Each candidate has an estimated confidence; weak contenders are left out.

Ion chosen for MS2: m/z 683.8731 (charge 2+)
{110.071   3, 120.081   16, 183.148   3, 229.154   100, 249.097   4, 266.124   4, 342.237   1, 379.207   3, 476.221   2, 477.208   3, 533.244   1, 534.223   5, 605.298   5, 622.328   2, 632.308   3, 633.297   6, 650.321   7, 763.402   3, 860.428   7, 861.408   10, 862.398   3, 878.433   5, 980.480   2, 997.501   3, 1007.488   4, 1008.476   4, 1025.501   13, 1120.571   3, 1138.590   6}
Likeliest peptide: QHLDGVLDFLPL (near certain)
Modifications: none; Calculated mass: 1365.7293 Da; Share of listed intensity explained: 94%; Order not fixed by the main ion series: Q1-H2, D4-V6, P11-L12
Peak labels: y2 at 229.154, imm(F) at 120.081, b9 at 1025.501, b8-17 at 861.408, b8-18 at 860.428, b6 at 650.321, b10 at 1138.590, b6-17 at 633.297, b8 at 878.433, b5-17 at 534.223, b9-18 at 1007.488, b2-17 at 249.097, b9-17 at 1008.476, b2 at 266.124, a9 at 997.501, b4-17 at 477.208, b7 at 763.402, b10-18 at 1120.571, b3 at 379.207, b6-18 at 632.308, imm(H) at 110.071, b4-18 at 476.221, a6 at 622.328, y3 at 342.237, b5-18 at 533.244

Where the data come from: Proteins were proteolysed with trypsin. Data acquired on Q Exactive Plus.